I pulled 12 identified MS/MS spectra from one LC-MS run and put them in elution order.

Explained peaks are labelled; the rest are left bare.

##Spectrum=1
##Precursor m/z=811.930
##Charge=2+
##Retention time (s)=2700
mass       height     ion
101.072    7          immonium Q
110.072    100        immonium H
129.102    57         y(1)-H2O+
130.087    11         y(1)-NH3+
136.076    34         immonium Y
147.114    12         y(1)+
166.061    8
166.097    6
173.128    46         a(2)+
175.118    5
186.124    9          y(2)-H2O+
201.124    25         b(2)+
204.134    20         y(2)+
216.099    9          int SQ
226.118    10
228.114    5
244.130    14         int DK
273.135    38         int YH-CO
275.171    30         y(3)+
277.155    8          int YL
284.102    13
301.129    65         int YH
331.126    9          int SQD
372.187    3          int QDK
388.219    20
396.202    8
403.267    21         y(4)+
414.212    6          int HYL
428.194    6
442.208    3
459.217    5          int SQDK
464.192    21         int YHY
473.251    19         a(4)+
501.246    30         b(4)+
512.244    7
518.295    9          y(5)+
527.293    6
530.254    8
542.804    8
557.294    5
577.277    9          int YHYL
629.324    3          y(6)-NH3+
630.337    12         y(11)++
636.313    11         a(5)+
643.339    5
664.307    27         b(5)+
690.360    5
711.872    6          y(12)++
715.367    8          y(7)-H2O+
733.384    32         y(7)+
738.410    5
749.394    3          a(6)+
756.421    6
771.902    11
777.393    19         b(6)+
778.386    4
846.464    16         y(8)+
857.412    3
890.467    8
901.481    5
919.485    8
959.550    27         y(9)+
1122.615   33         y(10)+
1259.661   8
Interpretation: TVYHYLISQDKAGK [99%]
Monoisotopic mass: 1621.8464 Da | Matched intensity: 81% | Species: Homo sapiens | Order not fixed by the main ion series: T1-V2, S8-Q9

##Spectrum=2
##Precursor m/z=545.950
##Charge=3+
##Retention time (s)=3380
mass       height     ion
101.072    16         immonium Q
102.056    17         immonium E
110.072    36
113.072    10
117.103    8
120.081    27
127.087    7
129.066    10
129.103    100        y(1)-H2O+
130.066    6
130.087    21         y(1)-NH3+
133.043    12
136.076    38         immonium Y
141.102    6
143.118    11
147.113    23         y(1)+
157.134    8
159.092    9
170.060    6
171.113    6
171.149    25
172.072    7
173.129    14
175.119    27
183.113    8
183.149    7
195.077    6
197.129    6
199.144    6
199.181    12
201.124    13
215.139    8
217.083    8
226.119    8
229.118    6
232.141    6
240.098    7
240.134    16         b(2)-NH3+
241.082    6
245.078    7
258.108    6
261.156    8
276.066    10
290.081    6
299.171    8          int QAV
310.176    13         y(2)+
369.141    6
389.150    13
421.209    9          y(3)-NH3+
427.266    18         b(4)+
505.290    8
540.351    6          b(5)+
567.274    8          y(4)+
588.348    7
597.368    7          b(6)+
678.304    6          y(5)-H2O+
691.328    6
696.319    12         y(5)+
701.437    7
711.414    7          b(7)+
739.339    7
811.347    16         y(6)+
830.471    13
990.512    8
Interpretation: KQAVIGNLDEEQYK via the M+1 peak [90%]
Monoisotopic mass: 1633.8312 Da | Matched intensity: 43% | Species: Homo sapiens | Order not fixed by the main ion series: K1-V4, E11-Q12

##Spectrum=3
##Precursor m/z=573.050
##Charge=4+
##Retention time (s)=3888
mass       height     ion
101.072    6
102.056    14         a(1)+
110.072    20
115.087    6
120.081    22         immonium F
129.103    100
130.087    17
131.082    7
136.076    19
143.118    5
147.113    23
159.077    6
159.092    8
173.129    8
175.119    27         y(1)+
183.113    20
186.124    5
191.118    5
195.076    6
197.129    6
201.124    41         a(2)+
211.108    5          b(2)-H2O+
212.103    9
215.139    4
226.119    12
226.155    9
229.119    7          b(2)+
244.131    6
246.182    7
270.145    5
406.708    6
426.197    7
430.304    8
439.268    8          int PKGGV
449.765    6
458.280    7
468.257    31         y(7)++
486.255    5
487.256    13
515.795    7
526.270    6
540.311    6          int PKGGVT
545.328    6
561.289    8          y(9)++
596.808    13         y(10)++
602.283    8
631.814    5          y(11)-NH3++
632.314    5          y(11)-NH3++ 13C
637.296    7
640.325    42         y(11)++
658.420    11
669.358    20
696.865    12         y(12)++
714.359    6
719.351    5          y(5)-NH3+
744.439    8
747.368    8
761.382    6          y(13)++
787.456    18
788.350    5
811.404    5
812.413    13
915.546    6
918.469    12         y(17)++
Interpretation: EVPKGGVTEISAADKAEEFRR [90%]
Monoisotopic mass: 2288.1761 Da | Matched intensity: 35% | Species: Homo sapiens | Order not fixed by the main ion series: E1-V2, P3-K4, G5-T8, A13-D14, K15-R20

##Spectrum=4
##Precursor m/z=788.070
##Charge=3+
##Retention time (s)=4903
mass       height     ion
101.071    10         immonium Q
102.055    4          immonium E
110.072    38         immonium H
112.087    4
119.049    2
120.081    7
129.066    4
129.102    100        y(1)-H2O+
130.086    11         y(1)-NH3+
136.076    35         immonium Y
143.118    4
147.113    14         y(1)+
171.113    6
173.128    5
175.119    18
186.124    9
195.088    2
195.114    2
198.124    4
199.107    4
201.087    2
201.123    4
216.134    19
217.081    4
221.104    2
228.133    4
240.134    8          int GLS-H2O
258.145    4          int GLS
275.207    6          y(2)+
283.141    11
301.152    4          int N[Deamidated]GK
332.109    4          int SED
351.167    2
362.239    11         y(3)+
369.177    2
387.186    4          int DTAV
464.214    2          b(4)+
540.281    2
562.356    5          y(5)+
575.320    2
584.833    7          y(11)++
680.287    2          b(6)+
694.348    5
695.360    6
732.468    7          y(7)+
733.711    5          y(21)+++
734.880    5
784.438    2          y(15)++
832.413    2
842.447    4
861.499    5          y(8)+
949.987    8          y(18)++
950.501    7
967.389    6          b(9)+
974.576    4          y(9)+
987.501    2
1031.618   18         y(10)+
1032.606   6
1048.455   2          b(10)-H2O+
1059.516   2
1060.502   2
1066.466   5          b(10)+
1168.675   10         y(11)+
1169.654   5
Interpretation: YN[Deamidated]GKSEDTAVQHGLEGLSISKK [99%]
Monoisotopic mass: 2361.1812 Da | Matched intensity: 66% | Species: Homo sapiens | Order not fixed by the main ion series: N2-K4, S5-E6, T8-A9, G16-L17, S18-I19

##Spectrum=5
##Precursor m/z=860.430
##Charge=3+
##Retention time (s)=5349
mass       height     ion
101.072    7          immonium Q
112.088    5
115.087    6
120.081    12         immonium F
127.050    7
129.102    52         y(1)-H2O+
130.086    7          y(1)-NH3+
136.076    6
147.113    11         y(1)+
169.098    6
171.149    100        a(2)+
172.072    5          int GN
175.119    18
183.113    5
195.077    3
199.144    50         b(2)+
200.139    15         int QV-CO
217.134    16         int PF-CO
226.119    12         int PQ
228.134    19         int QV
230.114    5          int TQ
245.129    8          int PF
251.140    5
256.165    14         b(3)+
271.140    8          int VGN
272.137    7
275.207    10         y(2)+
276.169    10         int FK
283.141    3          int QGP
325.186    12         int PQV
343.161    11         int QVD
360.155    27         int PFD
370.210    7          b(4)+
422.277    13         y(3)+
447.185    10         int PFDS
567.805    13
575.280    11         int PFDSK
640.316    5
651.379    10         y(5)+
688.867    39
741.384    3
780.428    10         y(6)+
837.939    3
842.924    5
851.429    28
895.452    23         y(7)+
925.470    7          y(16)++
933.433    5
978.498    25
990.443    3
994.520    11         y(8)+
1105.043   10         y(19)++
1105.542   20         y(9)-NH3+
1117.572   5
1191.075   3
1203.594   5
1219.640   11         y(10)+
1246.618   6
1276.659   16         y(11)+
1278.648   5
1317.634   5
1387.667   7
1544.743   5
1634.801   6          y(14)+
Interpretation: VVGNPFDSKTEQGPQVDETQFKK via the M+1 peak [85%]
Monoisotopic mass: 2577.2711 Da | Matched intensity: 71% | Species: Homo sapiens | Order not fixed by the main ion series: P5-D7, S8-K9, T10-Q12, P14-Q15, T19-Q20

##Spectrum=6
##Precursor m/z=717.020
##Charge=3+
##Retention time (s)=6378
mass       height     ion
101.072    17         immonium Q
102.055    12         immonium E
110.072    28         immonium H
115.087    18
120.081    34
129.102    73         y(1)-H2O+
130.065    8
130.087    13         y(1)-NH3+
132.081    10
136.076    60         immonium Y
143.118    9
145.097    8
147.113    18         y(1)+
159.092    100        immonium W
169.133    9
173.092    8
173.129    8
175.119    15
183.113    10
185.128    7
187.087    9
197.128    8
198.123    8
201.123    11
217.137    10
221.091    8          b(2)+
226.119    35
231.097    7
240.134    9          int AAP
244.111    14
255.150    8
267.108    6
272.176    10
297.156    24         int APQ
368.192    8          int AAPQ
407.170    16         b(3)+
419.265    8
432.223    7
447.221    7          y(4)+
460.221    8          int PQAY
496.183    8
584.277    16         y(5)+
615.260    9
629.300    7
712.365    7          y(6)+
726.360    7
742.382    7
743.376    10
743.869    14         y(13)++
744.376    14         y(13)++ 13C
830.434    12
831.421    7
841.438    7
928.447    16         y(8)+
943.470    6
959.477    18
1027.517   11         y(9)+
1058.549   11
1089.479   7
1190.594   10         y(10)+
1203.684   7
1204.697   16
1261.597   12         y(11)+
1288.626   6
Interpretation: YGWLAAPQAYVSEKHEGNK via the M+1 peak [90%]
Monoisotopic mass: 2147.0436 Da | Matched intensity: 54% | Species: Homo sapiens | Order not fixed by the main ion series: Y1-G2, L4-A6, P7-Q8, S12-E13, E16-N18

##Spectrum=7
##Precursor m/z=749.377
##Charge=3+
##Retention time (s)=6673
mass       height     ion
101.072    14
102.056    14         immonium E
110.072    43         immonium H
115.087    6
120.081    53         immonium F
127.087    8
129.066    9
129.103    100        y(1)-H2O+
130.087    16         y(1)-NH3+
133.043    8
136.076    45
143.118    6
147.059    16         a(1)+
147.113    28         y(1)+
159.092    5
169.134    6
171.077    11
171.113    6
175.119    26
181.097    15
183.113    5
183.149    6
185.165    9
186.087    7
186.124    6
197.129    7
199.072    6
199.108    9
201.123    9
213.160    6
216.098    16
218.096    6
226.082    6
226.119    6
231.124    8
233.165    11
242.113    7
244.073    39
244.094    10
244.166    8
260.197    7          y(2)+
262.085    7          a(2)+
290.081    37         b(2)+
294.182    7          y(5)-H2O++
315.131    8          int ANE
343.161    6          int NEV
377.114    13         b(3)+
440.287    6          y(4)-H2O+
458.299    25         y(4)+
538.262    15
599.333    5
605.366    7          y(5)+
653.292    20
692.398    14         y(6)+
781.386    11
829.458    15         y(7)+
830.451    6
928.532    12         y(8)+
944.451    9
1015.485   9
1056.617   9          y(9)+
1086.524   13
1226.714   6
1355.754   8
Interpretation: [Carbamyl]-MDSTANEVEAVKVHSFPTLK [99%]
Monoisotopic mass: 2245.1049 Da | Matched intensity: 49% | Species: Homo sapiens | Order not fixed by the main ion series: M1-D2, T4-V11, P17-T18

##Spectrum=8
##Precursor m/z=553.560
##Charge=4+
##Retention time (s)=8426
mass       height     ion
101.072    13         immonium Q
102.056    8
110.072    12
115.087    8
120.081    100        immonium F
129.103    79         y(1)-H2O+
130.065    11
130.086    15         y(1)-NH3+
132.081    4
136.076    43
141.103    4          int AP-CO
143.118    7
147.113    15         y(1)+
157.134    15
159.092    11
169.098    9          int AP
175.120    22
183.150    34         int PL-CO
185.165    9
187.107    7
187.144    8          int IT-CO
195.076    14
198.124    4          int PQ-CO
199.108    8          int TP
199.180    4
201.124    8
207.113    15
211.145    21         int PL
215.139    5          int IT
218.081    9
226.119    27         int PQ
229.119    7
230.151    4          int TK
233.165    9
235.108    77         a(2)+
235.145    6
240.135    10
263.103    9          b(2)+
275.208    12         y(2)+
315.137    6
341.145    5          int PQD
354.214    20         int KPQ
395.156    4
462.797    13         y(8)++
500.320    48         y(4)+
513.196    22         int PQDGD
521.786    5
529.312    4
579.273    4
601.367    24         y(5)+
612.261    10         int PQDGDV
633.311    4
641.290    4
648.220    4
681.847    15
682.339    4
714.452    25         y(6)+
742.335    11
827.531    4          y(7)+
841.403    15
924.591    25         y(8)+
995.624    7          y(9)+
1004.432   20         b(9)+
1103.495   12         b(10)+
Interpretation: N[Deamidated]FTKPQDGDVIAPLITPQKK [90%]
Monoisotopic mass: 2210.1947 Da | Matched intensity: 68% | Species: Homo sapiens | Order not fixed by the main ion series: N1-F2, T3-D9, P17-Q18

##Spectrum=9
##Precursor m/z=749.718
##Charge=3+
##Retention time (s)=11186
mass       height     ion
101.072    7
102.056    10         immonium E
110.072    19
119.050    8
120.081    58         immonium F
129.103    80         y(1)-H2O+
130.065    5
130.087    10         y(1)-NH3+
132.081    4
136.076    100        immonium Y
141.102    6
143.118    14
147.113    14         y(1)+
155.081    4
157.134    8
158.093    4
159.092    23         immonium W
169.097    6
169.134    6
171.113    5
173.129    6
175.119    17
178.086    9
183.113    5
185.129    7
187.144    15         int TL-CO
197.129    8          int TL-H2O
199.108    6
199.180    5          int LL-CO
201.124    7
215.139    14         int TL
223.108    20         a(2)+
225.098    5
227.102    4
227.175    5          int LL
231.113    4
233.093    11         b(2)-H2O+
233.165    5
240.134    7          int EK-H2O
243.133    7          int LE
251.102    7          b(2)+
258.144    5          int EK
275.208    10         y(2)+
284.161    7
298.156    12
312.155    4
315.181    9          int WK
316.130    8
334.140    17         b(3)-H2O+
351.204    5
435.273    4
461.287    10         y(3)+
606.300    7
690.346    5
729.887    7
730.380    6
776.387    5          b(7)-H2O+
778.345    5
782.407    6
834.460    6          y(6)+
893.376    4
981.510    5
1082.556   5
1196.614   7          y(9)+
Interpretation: YSTLLESEKNTFMEIWKK [90%]
Monoisotopic mass: 2246.1293 Da | Matched intensity: 64% | Species: Homo sapiens | Order not fixed by the main ion series: Y1-S2, T3-K9, N10-F12, M13-I15

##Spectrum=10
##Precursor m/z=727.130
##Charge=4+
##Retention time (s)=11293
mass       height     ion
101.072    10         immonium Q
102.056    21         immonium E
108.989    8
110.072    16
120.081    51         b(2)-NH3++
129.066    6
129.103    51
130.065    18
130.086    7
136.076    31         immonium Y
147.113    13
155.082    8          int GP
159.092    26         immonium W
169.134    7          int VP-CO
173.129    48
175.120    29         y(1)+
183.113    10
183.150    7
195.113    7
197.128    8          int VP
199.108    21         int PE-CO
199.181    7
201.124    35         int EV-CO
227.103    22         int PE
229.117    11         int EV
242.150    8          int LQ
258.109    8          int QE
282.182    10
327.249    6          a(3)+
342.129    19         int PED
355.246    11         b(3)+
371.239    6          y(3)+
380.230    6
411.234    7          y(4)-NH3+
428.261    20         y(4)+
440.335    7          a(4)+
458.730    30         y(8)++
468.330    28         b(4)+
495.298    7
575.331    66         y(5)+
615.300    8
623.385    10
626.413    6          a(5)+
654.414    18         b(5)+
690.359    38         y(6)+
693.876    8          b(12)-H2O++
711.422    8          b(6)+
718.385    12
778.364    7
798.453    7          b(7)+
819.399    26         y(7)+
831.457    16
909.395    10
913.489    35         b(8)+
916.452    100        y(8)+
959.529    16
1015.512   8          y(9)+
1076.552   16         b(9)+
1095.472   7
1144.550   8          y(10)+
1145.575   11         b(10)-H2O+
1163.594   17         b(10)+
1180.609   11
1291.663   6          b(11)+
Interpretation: RVVLWGSDYSKLQEVEVPEDFGPVR via the M+1 peak [90%]
Monoisotopic mass: 2903.4818 Da | Matched intensity: 72% | Species: Homo sapiens | Order not fixed by the main ion series: R1-V3, L12-V15, P23-V24

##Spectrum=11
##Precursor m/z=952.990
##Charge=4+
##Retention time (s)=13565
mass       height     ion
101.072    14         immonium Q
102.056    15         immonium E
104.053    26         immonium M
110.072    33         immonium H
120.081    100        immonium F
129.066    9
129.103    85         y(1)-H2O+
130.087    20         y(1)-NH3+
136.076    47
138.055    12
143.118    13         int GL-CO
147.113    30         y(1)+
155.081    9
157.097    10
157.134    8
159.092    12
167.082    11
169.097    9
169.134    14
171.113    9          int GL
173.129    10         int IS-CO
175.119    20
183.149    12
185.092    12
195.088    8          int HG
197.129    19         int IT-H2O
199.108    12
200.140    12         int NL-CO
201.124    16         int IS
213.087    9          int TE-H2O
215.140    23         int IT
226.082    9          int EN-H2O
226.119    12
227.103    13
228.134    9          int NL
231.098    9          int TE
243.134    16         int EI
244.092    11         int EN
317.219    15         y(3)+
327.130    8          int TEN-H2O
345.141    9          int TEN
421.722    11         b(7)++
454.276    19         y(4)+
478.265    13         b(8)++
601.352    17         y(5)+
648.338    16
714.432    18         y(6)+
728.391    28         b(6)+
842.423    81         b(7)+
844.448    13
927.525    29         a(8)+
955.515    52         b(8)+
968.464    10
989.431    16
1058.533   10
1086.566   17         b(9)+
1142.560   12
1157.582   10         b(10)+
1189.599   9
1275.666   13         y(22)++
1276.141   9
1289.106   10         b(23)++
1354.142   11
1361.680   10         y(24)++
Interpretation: VREITENLMATGDLDQDGRISFDEFIKIFHGLK via the M+1 peak [90%]
Monoisotopic mass: 3806.9302 Da | Matched intensity: 72% | Species: Homo sapiens | Order not fixed by the main ion series: V1-E6, G12-D23, E24-K27, G31-L32

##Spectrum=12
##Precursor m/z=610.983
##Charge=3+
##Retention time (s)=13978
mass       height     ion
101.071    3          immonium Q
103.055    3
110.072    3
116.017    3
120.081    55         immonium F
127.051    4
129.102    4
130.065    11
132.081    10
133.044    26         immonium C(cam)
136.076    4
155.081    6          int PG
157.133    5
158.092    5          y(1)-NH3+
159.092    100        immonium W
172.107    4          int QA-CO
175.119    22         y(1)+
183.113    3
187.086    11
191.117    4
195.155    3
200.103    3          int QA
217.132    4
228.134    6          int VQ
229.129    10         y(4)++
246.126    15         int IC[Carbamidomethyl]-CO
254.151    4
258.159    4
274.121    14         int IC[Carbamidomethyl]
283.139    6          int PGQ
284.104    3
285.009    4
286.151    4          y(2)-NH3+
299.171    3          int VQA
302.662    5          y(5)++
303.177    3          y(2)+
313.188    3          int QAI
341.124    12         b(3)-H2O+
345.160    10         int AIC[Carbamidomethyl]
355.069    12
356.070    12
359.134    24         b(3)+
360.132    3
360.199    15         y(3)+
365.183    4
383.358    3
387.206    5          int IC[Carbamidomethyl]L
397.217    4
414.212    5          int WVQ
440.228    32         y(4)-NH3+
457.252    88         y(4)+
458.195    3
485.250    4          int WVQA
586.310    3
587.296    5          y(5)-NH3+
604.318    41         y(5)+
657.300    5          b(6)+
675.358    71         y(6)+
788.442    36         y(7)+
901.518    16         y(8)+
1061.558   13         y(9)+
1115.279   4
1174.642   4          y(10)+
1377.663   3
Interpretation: GDWVQAIC[Carbamidomethyl]LLAFPGQR [99%]
Monoisotopic mass: 1829.9247 Da | Matched intensity: 83% | Species: Homo sapiens | Order not fixed by the main ion series: G1-W3, V4-A6

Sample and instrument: The sample under study is from Homo sapiens. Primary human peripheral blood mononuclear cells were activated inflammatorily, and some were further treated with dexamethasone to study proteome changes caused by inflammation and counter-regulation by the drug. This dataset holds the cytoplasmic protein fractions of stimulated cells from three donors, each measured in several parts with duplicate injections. Sample conditions: material: peripheral blood mononuclear cells; treatment: inflammatory stimulation; extract: cytoplasmic protein fraction; method: Q Exactive, shotgun LC-MS/MS. Proteins were cut into peptides with trypsin. Fragmentation was done with HCD.